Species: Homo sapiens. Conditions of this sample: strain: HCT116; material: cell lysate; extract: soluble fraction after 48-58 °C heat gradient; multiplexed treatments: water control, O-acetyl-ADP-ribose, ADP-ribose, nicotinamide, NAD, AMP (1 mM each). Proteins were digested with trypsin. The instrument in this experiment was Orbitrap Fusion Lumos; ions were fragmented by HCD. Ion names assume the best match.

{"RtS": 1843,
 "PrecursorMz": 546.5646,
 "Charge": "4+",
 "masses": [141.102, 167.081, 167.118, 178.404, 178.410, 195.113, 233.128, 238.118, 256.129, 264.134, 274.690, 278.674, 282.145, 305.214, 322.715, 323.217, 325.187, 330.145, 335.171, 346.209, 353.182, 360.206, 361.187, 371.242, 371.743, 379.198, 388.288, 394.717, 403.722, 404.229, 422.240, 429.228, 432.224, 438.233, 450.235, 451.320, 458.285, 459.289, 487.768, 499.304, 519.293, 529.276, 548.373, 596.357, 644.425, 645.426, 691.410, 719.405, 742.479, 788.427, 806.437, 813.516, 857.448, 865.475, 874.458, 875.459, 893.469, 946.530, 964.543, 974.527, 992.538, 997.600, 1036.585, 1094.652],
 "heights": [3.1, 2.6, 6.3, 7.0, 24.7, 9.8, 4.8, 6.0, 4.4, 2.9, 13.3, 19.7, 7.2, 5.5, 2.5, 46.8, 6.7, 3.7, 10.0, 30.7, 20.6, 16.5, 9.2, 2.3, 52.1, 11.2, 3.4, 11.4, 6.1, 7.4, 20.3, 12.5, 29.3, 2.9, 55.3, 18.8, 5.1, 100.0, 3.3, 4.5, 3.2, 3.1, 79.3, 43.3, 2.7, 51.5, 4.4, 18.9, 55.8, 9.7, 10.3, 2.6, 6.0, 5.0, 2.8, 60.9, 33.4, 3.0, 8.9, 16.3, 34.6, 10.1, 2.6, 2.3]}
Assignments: 451.320 [y1], 548.373 [y2], 274.690 [y2++], 645.426 [y3], 323.217 [y3++], 742.479 [y4], 371.743 [y4++], 813.516 [y5], 997.600 [y7], 499.304 [y7++], 1094.652 [y8], 596.357 [y9++], 459.289 [b2], 719.405 [b4], 806.437 [b5], 893.469 [b6], 992.538 [b7], 788.427 [b5-H2O], 875.459 [b6-H2O], 974.527 [b7-H2O], 691.410 [a4], 865.475 [a6], 964.543 [a7], 167.118 [internal-PP-CO], 195.113 [internal-PP], 238.118 [internal-PSA-H2O], 256.129 [internal-PSA], 264.134 [internal-PPS-H2O], 282.145 [internal-PPS], 353.182 [internal-PPSA], 379.198 [internal-PPPS], 450.235 [internal-PPPSA], 305.214 [cleaved tag]
Peptide call: (tmtpro)-PGPYSSVPPPSAPPPK(tmtpro)
Reliability: secure, 99%
Other candidates: none found
PTMs: a TMTpro tag on the N-terminus and a TMTpro tag on K16
Mass error: +0.4 ppm
Bond coverage: 12 of 15
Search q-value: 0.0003
Species: Homo sapiens
Observed mass: 2182.229 Da
Residues the ladder does not order: P1-G2, P3-Y4, P10-S11